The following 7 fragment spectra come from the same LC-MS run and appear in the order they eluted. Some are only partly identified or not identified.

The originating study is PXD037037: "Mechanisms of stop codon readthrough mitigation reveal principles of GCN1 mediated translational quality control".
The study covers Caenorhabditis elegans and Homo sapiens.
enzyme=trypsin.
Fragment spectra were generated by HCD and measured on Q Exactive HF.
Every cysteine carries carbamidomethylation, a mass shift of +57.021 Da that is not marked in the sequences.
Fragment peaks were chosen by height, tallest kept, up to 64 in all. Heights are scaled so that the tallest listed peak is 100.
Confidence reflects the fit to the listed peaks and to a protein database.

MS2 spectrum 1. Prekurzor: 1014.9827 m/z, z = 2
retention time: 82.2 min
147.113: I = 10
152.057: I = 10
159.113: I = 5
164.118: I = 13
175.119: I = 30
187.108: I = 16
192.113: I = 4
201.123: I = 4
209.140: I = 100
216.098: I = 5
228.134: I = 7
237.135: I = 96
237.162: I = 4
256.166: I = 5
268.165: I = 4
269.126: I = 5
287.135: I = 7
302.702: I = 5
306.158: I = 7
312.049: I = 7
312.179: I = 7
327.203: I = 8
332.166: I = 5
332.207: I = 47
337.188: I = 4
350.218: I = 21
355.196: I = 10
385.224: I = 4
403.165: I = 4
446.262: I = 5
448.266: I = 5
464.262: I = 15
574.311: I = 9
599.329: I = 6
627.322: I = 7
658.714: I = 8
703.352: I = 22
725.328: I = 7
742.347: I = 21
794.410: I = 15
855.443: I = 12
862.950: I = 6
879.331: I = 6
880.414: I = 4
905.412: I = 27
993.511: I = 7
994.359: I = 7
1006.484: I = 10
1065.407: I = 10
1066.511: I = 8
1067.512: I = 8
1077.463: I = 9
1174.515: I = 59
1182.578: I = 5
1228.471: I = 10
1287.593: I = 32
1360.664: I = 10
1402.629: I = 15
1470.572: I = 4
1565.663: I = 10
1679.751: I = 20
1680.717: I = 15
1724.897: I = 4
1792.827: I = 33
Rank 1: HVINYDLPGDSDEYVHR
Confidence: good
Peaks accounted for: a2 at 209.14 | b2 at 237.14 | y10 at 1174.52 | b3-H2O at 332.21 | y15 at 1792.83 | y11 at 1287.59 | y1 at 175.12 | y7 at 905.41 | y5 at 703.35 | b3 at 350.22 | b6 at 742.35 | y14 at 1679.75 | y12 at 1402.63 | b4 at 464.26 | b7 at 855.44 | y13 at 1565.66 | y4 at 574.31 | y9 at 1077.46 | internal-VIN at 327.20 | internal-IN at 228.13 | b6-NH3 at 725.33 | y2 at 312.18 | b5 at 627.32 | a5 at 599.33 | internal-LPG at 268.17

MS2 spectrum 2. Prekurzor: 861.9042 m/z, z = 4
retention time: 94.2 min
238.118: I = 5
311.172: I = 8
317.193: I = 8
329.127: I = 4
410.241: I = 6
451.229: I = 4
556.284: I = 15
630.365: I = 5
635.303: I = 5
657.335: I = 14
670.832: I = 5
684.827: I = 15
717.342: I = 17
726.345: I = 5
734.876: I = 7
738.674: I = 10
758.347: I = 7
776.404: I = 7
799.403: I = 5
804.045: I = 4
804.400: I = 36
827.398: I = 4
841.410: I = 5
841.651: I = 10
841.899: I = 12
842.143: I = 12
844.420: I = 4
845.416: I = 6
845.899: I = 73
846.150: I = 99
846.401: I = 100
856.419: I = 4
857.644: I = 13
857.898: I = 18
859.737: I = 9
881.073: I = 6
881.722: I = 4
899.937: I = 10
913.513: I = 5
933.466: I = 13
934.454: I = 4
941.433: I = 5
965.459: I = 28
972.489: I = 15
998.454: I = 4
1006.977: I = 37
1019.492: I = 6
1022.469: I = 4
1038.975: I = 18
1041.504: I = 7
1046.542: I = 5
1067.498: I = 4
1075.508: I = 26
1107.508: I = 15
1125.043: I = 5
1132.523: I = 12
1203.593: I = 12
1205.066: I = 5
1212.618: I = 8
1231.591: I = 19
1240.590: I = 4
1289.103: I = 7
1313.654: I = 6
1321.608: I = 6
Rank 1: RANVDTFPACVHM(ox)MSNEREHLSSEALEAAR
Confidence: firm
Peaks accounted for: parent-CH4SO++++ 13C2 at 846.40 | parent-CH4SO++++ 13C at 846.15 | parent-CH4SO++++ at 845.90 | y18-CH4SO++ at 1006.98 | b7 at 804.40 | y17++ at 965.46 | y19-CH4SO++ at 1075.51 | b11 at 1231.59 | parent-NH3++++ 13C at 857.90 | y18++ at 1038.98 | b12++ at 684.83 | y19++ at 1107.51 | b5 at 556.28 | b9 at 972.49 | b6 at 657.34 | y9 at 933.47 | parent-NH3++++ at 857.64 | a11 at 1203.59 | b10 at 1132.52 | y16++ at 899.94 | y19+++ at 738.67 | y3 at 317.19 | b13++ at 758.35 | a7 at 776.40 | y13++ at 734.88 | y23+++ at 881.07 | y14++ at 799.40 | y6 at 630.37 | y10 at 1046.54 | y15++ at 856.42 | internal-PAC at 329.13 | b8++ at 451.23

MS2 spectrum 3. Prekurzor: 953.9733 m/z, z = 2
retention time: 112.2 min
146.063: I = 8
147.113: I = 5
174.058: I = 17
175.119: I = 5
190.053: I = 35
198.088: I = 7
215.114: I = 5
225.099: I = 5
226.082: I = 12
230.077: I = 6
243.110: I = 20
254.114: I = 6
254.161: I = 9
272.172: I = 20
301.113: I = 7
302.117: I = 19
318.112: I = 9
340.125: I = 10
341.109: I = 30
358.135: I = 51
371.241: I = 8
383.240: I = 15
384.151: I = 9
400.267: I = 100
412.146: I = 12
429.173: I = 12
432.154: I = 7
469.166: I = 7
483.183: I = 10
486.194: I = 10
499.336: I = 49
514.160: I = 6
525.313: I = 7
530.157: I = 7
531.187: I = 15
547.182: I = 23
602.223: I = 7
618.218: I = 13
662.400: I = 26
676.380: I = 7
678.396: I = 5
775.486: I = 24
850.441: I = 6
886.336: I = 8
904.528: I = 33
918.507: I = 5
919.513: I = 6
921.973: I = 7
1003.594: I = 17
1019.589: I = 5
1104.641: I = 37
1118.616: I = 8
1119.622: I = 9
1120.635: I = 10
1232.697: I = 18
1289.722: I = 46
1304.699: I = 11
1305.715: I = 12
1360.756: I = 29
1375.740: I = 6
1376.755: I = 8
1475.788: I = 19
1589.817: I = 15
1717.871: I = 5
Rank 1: (ac)-M(ox)QNDAGQTVELYVPRK
Confidence: firm
Peaks accounted for: y3 at 400.27 | internal-QND at 358.14 | y4 at 499.34 | y11 at 1289.72 | y9 at 1104.64 | b1 at 190.05 | y7 at 904.53 | y12 at 1360.76 | y5 at 662.40 | y6 at 775.49 | b4 at 547.18 | internal-QN at 243.11 | y13 at 1475.79 | y10 at 1232.70 | y8 at 1003.59 | y14 at 1589.82 | y3-NH3 at 383.24 | b5 at 618.22 | internal-QNDA at 429.17 | b4-CH4SO at 483.18 | internal-PR at 254.16 | b2 at 318.11 | b8-H2O at 886.34 | internal-NDA at 301.11 | parent-CH4SO++ at 921.97 | b4-NH3 at 530.16 | b3 at 432.15 | y15-H2O++ at 850.44 | internal-ND at 230.08 | b2-CH4SO at 254.11 | internal-QN-CO at 215.11 | y1 at 147.11

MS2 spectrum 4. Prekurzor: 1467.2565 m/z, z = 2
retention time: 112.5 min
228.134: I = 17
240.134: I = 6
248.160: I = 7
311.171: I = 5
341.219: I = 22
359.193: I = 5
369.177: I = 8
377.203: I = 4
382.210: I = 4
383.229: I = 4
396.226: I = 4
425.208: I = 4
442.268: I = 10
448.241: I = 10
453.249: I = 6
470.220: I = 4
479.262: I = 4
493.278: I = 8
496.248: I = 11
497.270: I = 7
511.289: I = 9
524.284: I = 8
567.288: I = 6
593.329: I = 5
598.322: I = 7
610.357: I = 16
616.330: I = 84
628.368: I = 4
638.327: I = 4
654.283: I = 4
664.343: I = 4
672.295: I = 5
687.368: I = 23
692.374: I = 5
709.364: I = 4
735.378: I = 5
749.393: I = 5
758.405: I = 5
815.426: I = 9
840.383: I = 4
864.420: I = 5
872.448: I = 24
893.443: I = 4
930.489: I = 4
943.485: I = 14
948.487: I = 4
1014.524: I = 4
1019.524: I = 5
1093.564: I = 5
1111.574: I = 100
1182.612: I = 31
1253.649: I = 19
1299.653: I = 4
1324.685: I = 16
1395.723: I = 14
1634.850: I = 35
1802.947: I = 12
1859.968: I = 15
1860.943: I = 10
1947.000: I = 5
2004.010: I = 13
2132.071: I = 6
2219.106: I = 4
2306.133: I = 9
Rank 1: NLITSVSSGAGSGPAPAAAAAAPAAGGAAPAAETK
Confidence: firm
Peaks accounted for: y13 at 1111.57 | y6 at 616.33 | y20 at 1634.85 | y14 at 1182.61 | y10 at 872.45 | y7 at 687.37 | b3 at 341.22 | y15 at 1253.65 | b2 at 228.13 | y16 at 1324.69 | b6-H2O at 610.36 | y23 at 1859.97 | y11 at 943.49 | y17 at 1395.72 | y25 at 2004.01 | y22 at 1802.95 | b4 at 442.27 | y4 at 448.24 | y29 at 2306.13 | b5-H2O at 511.29 | y9 at 815.43 | internal-PAAE at 369.18 | y2 at 248.16 | y6-H2O at 598.32 | internal-APA at 240.13 | y27 at 2132.07 | internal-PAAAAA at 453.25 | y24 at 1947.00 | y13-H2O at 1093.56 | y8 at 758.41 | y3-H2O at 359.19 | internal-APAA at 311.17 | y28 at 2219.11 | internal-PAAAA at 382.21 | y3 at 377.20 | b10 at 930.49 | b6 at 628.37 | internal-PAPAAA at 479.26 | y12 at 1014.52 | b15 at 1299.65

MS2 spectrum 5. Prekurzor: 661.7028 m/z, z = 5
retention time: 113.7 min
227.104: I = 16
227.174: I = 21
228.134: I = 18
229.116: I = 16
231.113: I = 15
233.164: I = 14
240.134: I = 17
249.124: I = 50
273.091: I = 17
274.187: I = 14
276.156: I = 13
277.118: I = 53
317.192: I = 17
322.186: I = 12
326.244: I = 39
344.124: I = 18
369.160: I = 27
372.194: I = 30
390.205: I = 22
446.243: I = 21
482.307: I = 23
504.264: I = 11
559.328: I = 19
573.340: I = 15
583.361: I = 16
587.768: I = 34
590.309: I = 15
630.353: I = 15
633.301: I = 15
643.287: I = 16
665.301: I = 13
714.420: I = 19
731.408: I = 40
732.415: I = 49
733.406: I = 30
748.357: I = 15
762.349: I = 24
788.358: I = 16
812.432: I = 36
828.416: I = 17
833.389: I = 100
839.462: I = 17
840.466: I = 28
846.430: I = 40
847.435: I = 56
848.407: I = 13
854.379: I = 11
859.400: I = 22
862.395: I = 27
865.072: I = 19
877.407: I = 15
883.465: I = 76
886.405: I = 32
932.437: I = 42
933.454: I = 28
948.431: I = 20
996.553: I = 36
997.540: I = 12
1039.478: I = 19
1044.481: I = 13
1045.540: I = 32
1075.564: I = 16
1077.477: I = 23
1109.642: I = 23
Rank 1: ANVDTFPACVHM(ox)M(ox)SNEREHLSSEALEAAR
Confidence: good
Peaks accounted for: y8 at 846.43 | y23+++ at 886.41 | y9 at 933.45 | y4 at 446.24 | y5 at 559.33 | y3 at 317.19 | y8-H2O at 828.42 | y6 at 630.35

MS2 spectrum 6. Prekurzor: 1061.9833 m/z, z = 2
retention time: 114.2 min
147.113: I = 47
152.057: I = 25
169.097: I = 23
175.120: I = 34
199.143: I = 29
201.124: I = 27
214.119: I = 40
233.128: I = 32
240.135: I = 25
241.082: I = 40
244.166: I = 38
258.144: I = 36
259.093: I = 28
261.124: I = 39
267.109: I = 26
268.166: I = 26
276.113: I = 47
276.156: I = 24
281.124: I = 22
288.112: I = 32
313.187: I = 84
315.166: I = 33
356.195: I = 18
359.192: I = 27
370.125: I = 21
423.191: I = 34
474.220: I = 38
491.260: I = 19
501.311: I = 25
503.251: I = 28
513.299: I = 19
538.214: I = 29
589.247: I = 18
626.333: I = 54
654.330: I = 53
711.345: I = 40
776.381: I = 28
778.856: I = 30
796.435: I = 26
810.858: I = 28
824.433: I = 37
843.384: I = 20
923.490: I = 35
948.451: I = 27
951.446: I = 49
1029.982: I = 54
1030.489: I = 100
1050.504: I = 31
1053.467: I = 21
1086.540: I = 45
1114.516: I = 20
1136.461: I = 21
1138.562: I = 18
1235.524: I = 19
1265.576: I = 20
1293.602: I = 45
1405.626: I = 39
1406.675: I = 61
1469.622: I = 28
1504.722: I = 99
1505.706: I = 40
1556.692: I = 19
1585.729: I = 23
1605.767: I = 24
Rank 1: EEEEEALNEVGYDDLGGVR
Confidence: fair
Peaks accounted for: y13 at 1406.68 | y9 at 951.45 | y12 at 1293.60 | b2-H2O at 241.08 | y1 at 175.12 | y10 at 1050.50 | b2 at 259.09 | y5 at 501.31 | b3-H2O at 370.13 | parent-NH3++ at 1053.47

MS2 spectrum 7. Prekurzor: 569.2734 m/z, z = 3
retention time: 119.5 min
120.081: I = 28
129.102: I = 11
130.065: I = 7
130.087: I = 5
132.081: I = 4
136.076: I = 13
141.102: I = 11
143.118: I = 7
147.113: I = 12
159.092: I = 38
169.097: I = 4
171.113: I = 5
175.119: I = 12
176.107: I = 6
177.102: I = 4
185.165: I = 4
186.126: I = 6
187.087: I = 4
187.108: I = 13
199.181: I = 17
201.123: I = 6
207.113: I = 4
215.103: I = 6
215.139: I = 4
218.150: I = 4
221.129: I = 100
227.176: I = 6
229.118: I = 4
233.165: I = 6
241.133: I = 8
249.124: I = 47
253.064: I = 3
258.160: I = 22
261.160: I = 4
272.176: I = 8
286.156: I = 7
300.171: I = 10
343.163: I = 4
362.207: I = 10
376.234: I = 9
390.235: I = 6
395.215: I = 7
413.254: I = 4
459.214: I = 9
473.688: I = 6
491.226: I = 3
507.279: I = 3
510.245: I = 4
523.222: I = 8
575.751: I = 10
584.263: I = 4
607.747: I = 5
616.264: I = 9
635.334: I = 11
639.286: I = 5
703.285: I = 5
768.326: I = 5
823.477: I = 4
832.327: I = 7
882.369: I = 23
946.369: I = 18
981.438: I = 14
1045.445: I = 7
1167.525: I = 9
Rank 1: TFLIWVNEEDHM(ox)R
Confidence: firm
Peaks accounted for: a2 at 221.13 | b2 at 249.12 | imm(W) at 159.09 | imm(F) at 120.08 | y7-CH4SO at 882.37 | internal-WV-CO at 258.16 | y7 at 946.37 | internal-LI-CO at 199.18 | y8-CH4SO at 981.44 | y1 at 175.12 | internal-IW at 300.17 | b3 at 362.21 | y9-CH4SO at 1167.53 | y3 at 459.21 | y9++ at 616.26 | internal-IW-CO at 272.18 | y8++ at 523.22 | y3-CH4SO at 395.22 | y6 at 832.33 | internal-WV at 286.16 | y8 at 1045.45 | y7++ at 473.69 | internal-LI at 227.18 | internal-FL-CO at 233.17 | y6-CH4SO at 768.33 | y9-NH3++ at 607.75 | y5-CH4SO at 639.29 | y5 at 703.29 | y9-CH4SO++ at 584.26 | internal-FL at 261.16 | internal-VNE at 343.16 | y4-CH4SO at 510.25 | internal-LIW at 413.25 | y8-CH4SO++ at 491.23